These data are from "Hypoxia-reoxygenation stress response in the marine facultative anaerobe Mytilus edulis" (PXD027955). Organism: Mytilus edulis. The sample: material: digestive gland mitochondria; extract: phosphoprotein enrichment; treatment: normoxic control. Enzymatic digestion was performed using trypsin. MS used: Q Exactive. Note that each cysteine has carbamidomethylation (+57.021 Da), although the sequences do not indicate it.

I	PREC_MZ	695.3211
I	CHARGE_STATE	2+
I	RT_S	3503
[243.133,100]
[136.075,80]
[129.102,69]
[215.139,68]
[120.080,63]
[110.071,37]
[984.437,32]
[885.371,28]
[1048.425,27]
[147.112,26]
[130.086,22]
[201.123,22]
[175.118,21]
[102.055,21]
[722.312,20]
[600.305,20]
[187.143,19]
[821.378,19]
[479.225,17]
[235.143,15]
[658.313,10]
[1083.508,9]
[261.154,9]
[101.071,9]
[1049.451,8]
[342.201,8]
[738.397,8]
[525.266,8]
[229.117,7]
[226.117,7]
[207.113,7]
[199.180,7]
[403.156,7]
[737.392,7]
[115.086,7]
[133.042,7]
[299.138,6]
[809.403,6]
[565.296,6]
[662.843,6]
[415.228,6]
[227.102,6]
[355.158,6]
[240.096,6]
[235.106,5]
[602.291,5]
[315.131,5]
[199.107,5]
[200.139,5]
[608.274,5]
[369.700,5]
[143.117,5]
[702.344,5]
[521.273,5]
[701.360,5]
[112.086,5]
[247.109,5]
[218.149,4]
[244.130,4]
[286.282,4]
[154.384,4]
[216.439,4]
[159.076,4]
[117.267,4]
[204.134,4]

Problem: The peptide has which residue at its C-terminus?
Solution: K, lysine.

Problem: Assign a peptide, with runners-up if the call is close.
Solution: IEVYYNEAM(+15.99)GGK
Estimated confidence: firm

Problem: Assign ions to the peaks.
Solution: y1 (147.112) | y2 (204.134) | y3 (261.154) | y5 (479.225) | y6 (608.274) | y7 (722.312) | y8 (885.371) | b2 (243.133) | b3 (342.201) | y1-H2O (129.102) | y1-NH3 (130.086) | y3-NH3 (244.130) | y5-CH4SO (415.228) | y7-CH4SO (658.313) | y8-CH4SO (821.378) | y9-CH4SO (984.437) | y10-CH4SO (1083.508) | a2 (215.139) | EV-CO internal (201.123) | EV internal (229.117) | NEA internal (315.131) | immonium E (102.055) | immonium Y (136.075)